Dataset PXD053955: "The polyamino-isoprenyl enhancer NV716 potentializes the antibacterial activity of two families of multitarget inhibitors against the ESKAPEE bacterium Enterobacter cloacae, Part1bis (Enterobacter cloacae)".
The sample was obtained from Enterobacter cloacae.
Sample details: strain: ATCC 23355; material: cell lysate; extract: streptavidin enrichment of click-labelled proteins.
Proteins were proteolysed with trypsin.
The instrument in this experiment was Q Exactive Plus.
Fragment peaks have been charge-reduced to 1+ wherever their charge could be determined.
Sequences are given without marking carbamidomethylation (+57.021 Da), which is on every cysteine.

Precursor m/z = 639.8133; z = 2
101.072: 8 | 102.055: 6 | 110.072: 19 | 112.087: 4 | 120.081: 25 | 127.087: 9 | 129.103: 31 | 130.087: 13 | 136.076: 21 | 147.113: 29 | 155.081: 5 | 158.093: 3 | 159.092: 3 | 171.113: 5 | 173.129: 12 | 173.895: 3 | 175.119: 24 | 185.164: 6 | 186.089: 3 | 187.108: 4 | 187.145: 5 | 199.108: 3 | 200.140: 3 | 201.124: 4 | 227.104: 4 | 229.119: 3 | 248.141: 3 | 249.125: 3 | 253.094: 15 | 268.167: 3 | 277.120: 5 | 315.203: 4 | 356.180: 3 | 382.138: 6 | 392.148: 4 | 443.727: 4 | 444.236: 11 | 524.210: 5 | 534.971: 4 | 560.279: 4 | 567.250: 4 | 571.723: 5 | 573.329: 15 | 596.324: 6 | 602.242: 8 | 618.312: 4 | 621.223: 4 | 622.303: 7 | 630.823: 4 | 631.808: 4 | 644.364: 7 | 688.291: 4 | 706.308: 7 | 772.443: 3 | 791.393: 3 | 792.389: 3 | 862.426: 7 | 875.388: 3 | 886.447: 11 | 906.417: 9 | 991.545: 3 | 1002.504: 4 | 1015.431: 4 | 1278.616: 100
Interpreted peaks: 147.113 -> y1 +K | 573.329 -> y5 | 644.364 -> y6 +A | 1002.504 -> y9 +DDK | 277.120 -> b2 +(fo)-TF | 392.148 -> b3 +D | 706.308 -> b6 +DKA | 129.103 -> y1-H2O | 130.087 -> y1-NH3 | 688.291 -> b6-H2O | 1015.431 -> b9-H2O | 102.055 -> a1 | 249.125 -> a2 | 120.081 -> imm. F
Candidate sequences:
1. (fo)-TFDDKAPETVK, 55%
2. T(fo)FDDKAPETVK, 30%
3. none of these, 15%
The peaks do not settle the modification site.
Observed mass: 1277.612 Da